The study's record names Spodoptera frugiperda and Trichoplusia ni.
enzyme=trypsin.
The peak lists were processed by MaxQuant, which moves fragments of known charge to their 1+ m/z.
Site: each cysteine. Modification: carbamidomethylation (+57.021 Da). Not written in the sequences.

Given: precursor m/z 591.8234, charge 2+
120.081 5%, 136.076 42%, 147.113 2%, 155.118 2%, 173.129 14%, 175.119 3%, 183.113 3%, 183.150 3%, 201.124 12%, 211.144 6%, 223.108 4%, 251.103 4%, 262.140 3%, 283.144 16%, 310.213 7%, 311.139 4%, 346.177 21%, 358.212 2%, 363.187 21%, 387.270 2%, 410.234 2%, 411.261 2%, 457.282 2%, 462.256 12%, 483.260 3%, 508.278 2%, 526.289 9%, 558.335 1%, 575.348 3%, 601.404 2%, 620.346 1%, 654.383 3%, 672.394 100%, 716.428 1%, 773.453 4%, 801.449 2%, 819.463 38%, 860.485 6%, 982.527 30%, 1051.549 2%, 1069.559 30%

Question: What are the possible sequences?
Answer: LSYFPLVTDK
How sure: very strong, 99%

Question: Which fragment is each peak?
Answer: y6 = 672.394, imm Y = 136.076, y7 = 819.463, y9 = 1069.559, y8 = 982.527, b3-H2O = 346.177, y3 = 363.187, int YF-CO = 283.144, a2 = 173.129, b2 = 201.124, y4 = 462.256, int PLVTD = 526.289, int PLV = 310.213, int PL = 211.144, imm F = 120.081, int SY-CO = 223.108, int SY = 251.103, int YF = 311.139, y2 = 262.140, int PL-CO = 183.150, b2-H2O = 183.113, y6-H2O = 654.383, int PLVT = 411.261, y9-H2O = 1051.549, int FPLV = 457.282, y7²⁺ = 410.234, y1 = 147.113, y7-H2O = 801.449, int FPL = 358.212

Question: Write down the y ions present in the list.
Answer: y1, y2, y3, y4, y6, y7, y8 and y9.

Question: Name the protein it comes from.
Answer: Autophagy protein 5 (LOC118262572, A0A2H1W0G2, Spodoptera frugiperda), residues 43 to 52; it is shared, with other genes numbering 1.

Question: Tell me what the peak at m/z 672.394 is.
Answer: The ion observed at m/z 672.394 is y6. It represents the last 6 residues (PLVTDK), charge 1+.

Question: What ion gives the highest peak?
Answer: It is y6 at m/z 672.394: the last 6 residues (PLVTDK), charge 1+.